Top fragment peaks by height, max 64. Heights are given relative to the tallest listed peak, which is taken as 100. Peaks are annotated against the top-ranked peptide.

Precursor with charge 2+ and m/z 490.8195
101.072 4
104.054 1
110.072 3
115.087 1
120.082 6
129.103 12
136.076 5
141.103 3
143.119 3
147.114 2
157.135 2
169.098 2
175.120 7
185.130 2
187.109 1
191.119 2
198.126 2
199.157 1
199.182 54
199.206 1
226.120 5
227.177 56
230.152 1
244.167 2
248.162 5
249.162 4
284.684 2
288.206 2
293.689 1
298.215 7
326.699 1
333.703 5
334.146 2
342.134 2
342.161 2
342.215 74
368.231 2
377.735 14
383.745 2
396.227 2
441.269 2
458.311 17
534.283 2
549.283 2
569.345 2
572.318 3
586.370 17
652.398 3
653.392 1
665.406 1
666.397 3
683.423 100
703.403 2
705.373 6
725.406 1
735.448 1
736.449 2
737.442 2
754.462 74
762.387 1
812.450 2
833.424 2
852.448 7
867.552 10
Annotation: 101.072 = Imm-Q; 141.103 = AP-CO internal; 157.135 = LA-CO internal; 169.098 = AP internal; 175.120 = y1; 185.130 = LA internal; 198.126 = PQ-CO internal; 199.182 = a2; 226.120 = PQ internal; 227.177 = b2; 288.206 = y2; 293.689 = y5 2+; 298.215 = b3; 333.703 = y6-NH3 2+; 342.215 = y6 2+; 377.735 = y7 2+; 396.227 = PQGI internal; 458.311 = y4; 569.345 = y5-NH3; 586.370 = y5; 666.397 = y6-NH3; 683.423 = y6; 754.462 = y7; 867.552 = y8
Likeliest peptide: LLAPQGIIR [0.99]
PTMs: none
Formula: C45H81N13O11
Calculated mass: 979.6179 Da
Precursor error: +6.7 ppm
Explained intensity: 81%
Bond coverage: 7 of 8
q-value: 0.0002
Protein: Cobalt-precorrin-5B C(1)-methyltransferase (cbiD, A0A8S0WZD1)
Residues: 134-142
Protein's organism: Acididesulfobacillus acetoxydans
Measured neutral mass: 979.624 Da

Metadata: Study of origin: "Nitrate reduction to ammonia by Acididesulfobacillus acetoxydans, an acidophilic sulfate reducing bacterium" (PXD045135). Sampled organism(s): Acididesulfobacillus acetoxydans. Sample details: strain: DSM 29876; material: cells; medium: anoxic basal medium with glycerol and yeast extract; time: mid-exponential phase; treatment: nitrate as electron acceptor (20 mM nitrate). The enzyme used for digestion was trypsin. The instrument was Orbitrap Exploris 480, and the fragmentation method was HCD.